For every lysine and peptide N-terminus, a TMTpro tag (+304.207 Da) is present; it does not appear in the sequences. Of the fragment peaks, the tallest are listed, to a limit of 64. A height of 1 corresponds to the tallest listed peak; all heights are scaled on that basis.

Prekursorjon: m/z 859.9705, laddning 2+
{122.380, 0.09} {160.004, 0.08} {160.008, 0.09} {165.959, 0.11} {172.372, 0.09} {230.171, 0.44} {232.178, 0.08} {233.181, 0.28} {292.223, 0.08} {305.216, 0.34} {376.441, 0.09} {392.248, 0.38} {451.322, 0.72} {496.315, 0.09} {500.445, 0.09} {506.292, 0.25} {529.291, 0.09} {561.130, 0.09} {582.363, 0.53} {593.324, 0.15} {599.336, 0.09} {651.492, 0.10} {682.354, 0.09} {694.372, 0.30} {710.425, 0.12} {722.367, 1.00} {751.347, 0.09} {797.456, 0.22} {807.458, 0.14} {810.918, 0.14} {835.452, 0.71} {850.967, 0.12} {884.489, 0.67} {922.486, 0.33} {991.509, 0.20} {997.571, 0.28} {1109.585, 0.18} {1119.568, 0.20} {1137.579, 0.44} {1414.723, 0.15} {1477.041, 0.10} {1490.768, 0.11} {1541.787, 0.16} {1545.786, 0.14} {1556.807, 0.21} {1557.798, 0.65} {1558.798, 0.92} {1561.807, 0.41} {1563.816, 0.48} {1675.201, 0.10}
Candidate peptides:
- SNSEISSQMK [99%]
Mods: only the fixed ones
Elemental formula: C59[13C]14H125N15[15N]4O25S
Monoisotopic mass: 1717.9166 Da
Mass error: +5.7 ppm
Organism: Mus musculus
Fragment matches:
305.216: intact tag
392.248: b1
451.322: y1
506.292: b2
582.363: y2
593.324: b3
694.372: a4
710.425: y3
722.367: b4
797.456: y4
807.458: a5
835.452: b5
850.967: parent-H2O++
884.489: y5
922.486: b6
991.509: b7-H2O
997.571: y6
1109.585: y7-NH3
1119.568: b8-H2O
1137.579: b8

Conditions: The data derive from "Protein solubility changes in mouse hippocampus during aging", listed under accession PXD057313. The origin of the sample is Mus musculus. Conditions of this sample: run type: fraction series; material: hippocampus; fraction: 40. Digestion of the proteins employed trypsin. Which instrument and fragmentation? Orbitrap Exploris 480 and HCD.